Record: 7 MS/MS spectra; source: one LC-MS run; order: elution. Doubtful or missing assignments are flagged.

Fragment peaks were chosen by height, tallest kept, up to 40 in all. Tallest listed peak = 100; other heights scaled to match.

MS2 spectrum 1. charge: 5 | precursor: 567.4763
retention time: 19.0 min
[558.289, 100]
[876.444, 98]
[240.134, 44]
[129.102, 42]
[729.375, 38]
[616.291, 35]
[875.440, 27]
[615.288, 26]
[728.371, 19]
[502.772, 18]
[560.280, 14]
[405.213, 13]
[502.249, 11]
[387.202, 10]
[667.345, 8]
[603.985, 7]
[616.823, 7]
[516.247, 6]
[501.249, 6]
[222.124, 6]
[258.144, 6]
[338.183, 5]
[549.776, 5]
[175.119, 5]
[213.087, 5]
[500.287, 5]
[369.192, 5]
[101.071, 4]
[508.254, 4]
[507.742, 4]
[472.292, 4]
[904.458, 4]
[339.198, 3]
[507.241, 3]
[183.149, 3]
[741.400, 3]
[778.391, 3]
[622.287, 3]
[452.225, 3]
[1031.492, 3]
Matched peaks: 741.400: y6 | 904.458: y7 | 560.280: y9++ | 616.823: y10++ | 667.345: y11++ | 339.198: b3 | 452.225: b8++ | 1031.492: b9 | 516.247: b9++ | 622.287: b11++ | 129.102: y1-H2O | 508.254: y8-NH3++ | 507.241: b9-H2O++ | 183.149: a2 | 101.071: imm. Q | 507.742: b9-H2O++ 13C
Peptide matches:
1. PLQPHNESQPDEQTLSQYAEHTRK (prob. 0.90)
From protein: RNA polymerase, sigma-24 subunit, ECF subfamily (Amuc_1517, B2ULF1)
Protein's organism: Akkermansia muciniphila
Measured neutral mass: 2832.345 Da
Termini: one end was not made by the enzyme

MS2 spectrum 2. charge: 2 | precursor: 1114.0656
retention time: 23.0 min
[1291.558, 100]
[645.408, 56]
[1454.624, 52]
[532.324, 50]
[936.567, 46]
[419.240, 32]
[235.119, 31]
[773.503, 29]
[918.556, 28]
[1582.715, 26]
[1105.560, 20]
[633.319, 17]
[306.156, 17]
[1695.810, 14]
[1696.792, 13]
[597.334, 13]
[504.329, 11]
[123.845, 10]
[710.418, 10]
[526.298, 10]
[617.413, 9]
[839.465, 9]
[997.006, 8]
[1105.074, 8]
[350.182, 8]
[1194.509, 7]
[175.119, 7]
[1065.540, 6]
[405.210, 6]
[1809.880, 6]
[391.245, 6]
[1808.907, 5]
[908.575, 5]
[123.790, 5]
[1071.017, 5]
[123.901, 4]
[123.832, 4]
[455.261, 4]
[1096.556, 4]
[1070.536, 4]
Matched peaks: 175.119: y1 | 405.210: y3 | 633.319: y5 | 1194.509: y10 | 1291.558: y11 | 1454.624: y12 | 1582.715: y13 | 1695.810: y14 | 997.006: y17++ | 1065.540: y18++ | 235.119: b2 | 306.156: b3 | 419.240: b4 | 532.324: b5 | 645.408: b6 | 773.503: b7 | 936.567: b8 | 918.556: b8-H2O | 391.245: a4 | 504.329: a5 | 617.413: a6 | 908.575: a8
Peptide matches:
1. PHALLLKYPGTNC(+71.04)DVETER (prob. 0.70)
Measured neutral mass: 2226.117 Da

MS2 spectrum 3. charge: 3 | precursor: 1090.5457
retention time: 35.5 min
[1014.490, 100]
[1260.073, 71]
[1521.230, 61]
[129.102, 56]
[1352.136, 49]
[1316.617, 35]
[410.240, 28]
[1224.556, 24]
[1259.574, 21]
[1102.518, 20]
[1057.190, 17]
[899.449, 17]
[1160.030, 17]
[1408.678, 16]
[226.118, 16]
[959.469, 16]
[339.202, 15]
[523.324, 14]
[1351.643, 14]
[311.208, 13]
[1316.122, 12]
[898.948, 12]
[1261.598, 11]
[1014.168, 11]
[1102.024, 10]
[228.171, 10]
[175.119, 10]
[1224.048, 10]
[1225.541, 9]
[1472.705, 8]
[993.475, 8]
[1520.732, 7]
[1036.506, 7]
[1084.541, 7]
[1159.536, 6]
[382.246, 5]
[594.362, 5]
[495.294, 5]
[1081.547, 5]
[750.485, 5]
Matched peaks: 175.119: y1 | 959.469: y9 | 898.948: y17++ | 1036.506: y20++ | 1102.024: y21++ | 1159.536: y22++ | 1224.048: y23++ | 1259.574: y24++ | 1316.122: y25++ | 1351.643: y26++ | 1520.732: y30++ | 228.171: b2 | 382.246: b4 | 750.485: b8 | 899.449: y17++ 13C | 1102.518: y21++ 13C | 1160.030: y22++ 13C | 1224.556: y23++ 13C | 1260.073: y24++ 13C | 1316.617: y25++ 13C | 1352.136: y26++ 13C | 1521.230: y30++ 13C
Peptide matches:
1. VKPGAIAIAEDMSGMPGLCRPVDEGGIGFSHR as its M+2 isotope (prob. 0.90)
From protein: 1,4-alpha-glucan branching enzyme (Amuc_1751, B2UML3)
Protein's organism: Akkermansia muciniphila
Measured neutral mass: 3268.615 Da (M+2 peak)

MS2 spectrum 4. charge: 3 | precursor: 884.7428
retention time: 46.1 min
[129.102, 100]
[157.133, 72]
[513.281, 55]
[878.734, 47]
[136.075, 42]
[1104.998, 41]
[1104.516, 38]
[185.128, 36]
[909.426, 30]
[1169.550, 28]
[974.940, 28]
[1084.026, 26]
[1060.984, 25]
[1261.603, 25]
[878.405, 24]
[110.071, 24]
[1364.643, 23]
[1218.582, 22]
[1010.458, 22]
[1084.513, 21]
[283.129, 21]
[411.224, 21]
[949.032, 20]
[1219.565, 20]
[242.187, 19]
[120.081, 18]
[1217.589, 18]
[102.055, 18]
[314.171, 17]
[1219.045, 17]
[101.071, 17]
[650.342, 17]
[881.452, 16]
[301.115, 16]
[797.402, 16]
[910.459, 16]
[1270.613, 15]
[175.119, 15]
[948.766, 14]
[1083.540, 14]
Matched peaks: 175.119: y1 | 513.281: y5 | 650.342: y6 | 797.402: y7 | 1217.589: y11 | 1364.643: y12 | 909.426: y17++ | 974.940: y18++ | 1010.458: y19++ | 1060.984: y20++ | 1104.516: y21++ | 101.071: a1 | 878.405: prec-H2O+++ | 878.734: prec-NH3+++ | 110.071: imm. H | 120.081: imm. F | 1218.582: y11 13C
Peptide matches:
1. QSDLSTAMGMGAHFCGFIFHPGSPR as its M+1 isotope (prob. 0.90)
From protein: N-(5'-phosphoribosyl)anthranilate isomerase (trpF, B2ULG8)
Protein's organism: Akkermansia muciniphila
Measured neutral mass: 2651.207 Da (M+1 peak)

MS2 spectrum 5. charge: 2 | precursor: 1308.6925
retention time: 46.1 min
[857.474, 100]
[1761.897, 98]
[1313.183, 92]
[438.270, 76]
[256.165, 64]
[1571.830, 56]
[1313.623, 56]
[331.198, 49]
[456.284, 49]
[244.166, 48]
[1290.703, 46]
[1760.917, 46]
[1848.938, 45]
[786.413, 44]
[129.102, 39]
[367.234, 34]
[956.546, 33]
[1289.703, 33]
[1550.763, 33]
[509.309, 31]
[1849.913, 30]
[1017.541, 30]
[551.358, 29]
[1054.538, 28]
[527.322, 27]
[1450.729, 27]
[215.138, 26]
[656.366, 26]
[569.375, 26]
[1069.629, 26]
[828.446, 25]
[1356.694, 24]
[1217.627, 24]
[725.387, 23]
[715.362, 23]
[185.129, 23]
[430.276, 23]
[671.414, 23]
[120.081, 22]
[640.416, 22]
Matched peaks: 244.166: y2 | 331.198: y3 | 671.414: y6 | 857.474: y8 | 956.546: y9 | 1069.629: y10 | 1289.703: y12 | 1760.917: y16 | 185.129: b2 | 256.165: b3 | 456.284: b5 | 569.375: b6 | 129.102: y1-H2O | 438.270: b5-H2O | 551.358: b6-H2O | 1290.703: y12 13C
Peptide matches:
1. ALALSLAESPEC(+71.04)AGYLVGENILSPK (prob. 0.70)
Measured neutral mass: 2615.370 Da

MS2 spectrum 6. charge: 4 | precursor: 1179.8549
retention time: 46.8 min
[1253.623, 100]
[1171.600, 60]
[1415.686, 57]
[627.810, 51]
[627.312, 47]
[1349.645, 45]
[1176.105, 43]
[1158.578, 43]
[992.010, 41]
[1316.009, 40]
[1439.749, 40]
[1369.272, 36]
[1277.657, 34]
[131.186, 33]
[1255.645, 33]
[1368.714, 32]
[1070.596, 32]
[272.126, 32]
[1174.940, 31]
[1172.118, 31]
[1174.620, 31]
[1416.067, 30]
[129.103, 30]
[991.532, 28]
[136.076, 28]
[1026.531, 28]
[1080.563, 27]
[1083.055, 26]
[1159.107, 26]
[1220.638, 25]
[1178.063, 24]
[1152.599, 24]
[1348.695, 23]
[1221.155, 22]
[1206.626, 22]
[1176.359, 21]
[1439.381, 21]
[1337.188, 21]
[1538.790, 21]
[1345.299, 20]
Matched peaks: 1253.623: y10 | 627.312: y10++ | 991.532: y16++ | 1220.638: y20++ | 1348.695: y11-H2O | 272.126: b3-H2O | 136.076: imm. Y | 627.810: y10++ 13C
Peptide matches:
1. STTLASIVDFINQDRHDHIITLEDPIEYLIPSKNC(+71.04)HVNQR (prob. 0.35)
Measured neutral mass: 4715.390 Da

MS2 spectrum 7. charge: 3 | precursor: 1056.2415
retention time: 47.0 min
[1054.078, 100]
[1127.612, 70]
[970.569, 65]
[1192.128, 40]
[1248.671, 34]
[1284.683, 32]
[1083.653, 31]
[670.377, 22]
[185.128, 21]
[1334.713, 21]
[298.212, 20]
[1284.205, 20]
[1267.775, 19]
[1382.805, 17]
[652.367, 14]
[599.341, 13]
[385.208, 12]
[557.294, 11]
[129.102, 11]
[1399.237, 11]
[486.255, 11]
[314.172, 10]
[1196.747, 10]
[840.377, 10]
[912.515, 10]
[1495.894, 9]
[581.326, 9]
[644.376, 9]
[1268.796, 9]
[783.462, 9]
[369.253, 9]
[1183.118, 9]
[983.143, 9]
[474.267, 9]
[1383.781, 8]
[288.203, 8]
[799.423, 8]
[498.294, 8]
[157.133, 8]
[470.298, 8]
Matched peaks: 288.203: y2 | 474.267: y4 | 644.376: y6 | 970.569: y9 | 1083.653: y10 | 1196.747: y11 | 1267.775: y12 | 1382.805: y13 | 1495.894: y14 | 1054.078: y19++ | 1127.612: y20++ | 1192.128: y21++ | 1248.671: y22++ | 1284.205: y23++ | 1334.713: y24++ | 1399.237: y25++ | 185.128: b2 | 298.212: b3 | 369.253: b4 | 498.294: b5 | 599.341: b6 | 670.377: b7 | 783.462: b8 | 912.515: b9 | 1183.118: y21-H2O++ | 581.326: b6-H2O | 652.367: b7-H2O | 157.133: a2 | 470.298: a5 | 314.172: internal LAE | 385.208: internal ALAE
Peptide matches:
1. LALAETALEFPEEQQLDAILPTKAVGELR as its M+1 isotope (prob. 0.99)
From protein: Beta sliding clamp (Amuc_0816, B2UQB4)
Protein's organism: Akkermansia muciniphila
Measured neutral mass: 3165.703 Da (M+1 peak)

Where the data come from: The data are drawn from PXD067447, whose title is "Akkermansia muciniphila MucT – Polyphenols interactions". The specimen is from Akkermansia muciniphila ATCC BAA-835. The sample: strain: MucT (ATCC BAA-835); material: cells; medium: basal medium; treatment: vehicle control; time: 21 h. Digestion was done with trypsin. How were the spectra acquired? On Orbitrap Exploris 480, using HCD.